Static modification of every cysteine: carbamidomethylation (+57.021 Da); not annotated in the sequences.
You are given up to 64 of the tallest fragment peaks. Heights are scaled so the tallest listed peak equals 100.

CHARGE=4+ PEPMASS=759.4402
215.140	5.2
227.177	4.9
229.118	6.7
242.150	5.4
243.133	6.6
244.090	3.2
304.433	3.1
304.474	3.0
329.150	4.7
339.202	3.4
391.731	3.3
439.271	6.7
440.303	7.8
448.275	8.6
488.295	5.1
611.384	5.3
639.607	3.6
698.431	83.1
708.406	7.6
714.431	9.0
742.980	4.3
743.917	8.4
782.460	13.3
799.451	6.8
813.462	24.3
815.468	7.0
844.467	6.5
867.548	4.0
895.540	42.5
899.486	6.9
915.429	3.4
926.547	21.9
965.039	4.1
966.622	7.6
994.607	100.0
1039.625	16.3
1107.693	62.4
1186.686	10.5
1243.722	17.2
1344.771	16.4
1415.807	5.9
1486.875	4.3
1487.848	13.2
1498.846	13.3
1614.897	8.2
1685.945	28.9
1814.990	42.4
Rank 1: GILRPGTSLVLLEAQAATGFIIDPIANRK (99%)
Mods: none
Elemental formula: C137H232N38O39
Calculated monoisotopic mass: 3033.7339 Da
Backbone bonds with an ion: 18 of 28
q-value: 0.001
From protein: Epiplakin isoform X1 (eppk1, A0AC58HX54)
Location: 597-625
Residues whose order the peaks leave open: G1-R4, P5-S8, P24-I25, A26-K29
Interpreted peaks: 994.607 [b10], 698.431 [y6], 1107.693 [b11], 895.540 [b9], 1814.990 [y17], 1685.945 [y16], 813.462 [y7], 926.547 [y8], 1243.722 [y11], 1344.771 [y12], 1039.625 [y9], 782.460 [b8], 1186.686 [y10], 448.275 [b9²⁺], 743.917 [y14²⁺], 1614.897 [y15], 440.303 [b4], 708.406 [y13²⁺], 899.486 [y17-NH3²⁺], 799.451 [y15-NH3²⁺], 229.118 [int ID], 439.271 [b9-H2O²⁺], 243.133 [int LE], 1415.807 [y13], 215.140 [int LE-CO], 488.295 [y4], 227.177 [int IL], 329.150 [int EAQ], 867.548 [a9], 391.731 [b8²⁺]

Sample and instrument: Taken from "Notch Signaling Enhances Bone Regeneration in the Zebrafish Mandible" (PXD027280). The specimen is from Danio rerio. The study asks how Notch signaling affects bone regeneration after mandibular injury in zebrafish, using pharmacological Notch inhibition and conditional transgenic Notch stimulation. Proteomics of the regenerating mandible tissue was used to examine how Notch shapes the metabolic landscape of the callus. The digesting enzyme was trypsin. Which instrument? Q Exactive HF. Fragment peaks have been charge-reduced to 1+ wherever their charge could be determined.